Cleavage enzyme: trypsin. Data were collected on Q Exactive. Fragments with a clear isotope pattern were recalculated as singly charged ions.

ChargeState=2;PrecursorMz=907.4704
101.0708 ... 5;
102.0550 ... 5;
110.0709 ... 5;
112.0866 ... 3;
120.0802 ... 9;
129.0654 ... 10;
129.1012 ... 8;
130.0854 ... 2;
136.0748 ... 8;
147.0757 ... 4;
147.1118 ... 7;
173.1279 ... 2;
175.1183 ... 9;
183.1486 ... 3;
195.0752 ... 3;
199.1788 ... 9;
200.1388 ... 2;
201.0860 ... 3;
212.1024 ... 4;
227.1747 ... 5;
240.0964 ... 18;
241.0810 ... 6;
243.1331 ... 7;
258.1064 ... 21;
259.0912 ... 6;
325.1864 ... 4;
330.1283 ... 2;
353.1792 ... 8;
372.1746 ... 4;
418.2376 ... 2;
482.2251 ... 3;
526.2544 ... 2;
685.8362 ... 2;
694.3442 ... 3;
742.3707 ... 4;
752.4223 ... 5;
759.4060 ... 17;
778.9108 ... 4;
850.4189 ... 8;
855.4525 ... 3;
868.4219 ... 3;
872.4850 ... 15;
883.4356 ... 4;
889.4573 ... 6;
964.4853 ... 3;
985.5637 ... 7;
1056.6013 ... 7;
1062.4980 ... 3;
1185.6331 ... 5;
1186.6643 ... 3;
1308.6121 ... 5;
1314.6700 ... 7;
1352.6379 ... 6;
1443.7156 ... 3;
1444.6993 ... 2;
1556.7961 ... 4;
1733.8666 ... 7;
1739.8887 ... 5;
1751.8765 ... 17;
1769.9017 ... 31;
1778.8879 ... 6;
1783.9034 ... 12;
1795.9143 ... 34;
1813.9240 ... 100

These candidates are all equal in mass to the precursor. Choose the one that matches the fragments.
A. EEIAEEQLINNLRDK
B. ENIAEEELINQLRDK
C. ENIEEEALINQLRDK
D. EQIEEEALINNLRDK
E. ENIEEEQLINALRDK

D (EQIEEEALINNLRDK). Matches (b and y ions) = 7 for A, 2 for B, 2 for C, 9 for D and 2 for E.

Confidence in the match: confident
Fragment annotation: {"101.0708": "Imm-Q", "102.0550": "a(1)", "112.0866": "Imm-R-NH3", "129.1012": "y(1)-H2O", "130.0854": "y(1)-NH3", "147.1118": "y(1)", "240.0964": "b(2)-H2O", "241.0810": "b(2)-NH3", "258.1064": "b(2)", "330.1283": "internal EEA", "353.1792": "b(3)-H2O", "372.1746": "internal IEE", "418.2376": "y(3)", "482.2251": "b(4)-H2O", "742.3707": "y(6)-NH3", "759.4060": "y(6)", "778.9108": "y(13)²⁺", "855.4525": "y(7)-NH3", "872.4850": "y(7)", "985.5637": "y(8)", "1056.6013": "y(9)", "1185.6331": "y(10)", "1314.6700": "y(11)", "1443.7156": "y(12)", "1556.7961": "y(13)", "1813.9240": "parent"}